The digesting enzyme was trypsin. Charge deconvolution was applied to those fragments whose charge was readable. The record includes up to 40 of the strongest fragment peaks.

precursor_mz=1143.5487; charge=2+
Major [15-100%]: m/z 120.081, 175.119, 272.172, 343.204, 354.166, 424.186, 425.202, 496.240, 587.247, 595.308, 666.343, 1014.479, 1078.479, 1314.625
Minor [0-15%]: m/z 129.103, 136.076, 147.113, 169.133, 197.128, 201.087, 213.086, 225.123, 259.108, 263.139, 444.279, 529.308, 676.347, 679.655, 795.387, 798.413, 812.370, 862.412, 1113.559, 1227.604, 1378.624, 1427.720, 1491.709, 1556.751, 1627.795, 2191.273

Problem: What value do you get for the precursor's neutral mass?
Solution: Using (m/z − 1.00728) × 2, the mass is 2285.083 Da.

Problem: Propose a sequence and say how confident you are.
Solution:
1. (pyro)-QLEAAVAEISNVSEGEM(ox)SVAPR | confident

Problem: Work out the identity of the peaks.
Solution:
y1 175.119
a2 197.128
int EA 201.087
b2 225.123
y2 272.172
y3 343.204
b3 354.166
b4 425.202
b5 496.240
y5 529.308
b6 595.308
b7 666.343
y6 676.347
b8 795.387
y8-64 798.413
y8 862.412
y10-64 1014.479
y10 1078.479
y11-64 1113.559
y13-64 1314.625
y13 1378.624
y14-64 1427.720
y14 1491.709
y15-64 1556.751
y16-64 1627.795

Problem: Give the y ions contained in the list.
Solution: y1, y2, y3, y5, y6, y8, y10, y13 and y14.

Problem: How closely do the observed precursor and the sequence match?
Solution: A theoretical m/z of 1143.5495 puts the error at -0.7 ppm.

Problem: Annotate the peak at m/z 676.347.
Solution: Peak m/z 676.347 -> y6: the last 6 residues (MSVAPR), charge 1+.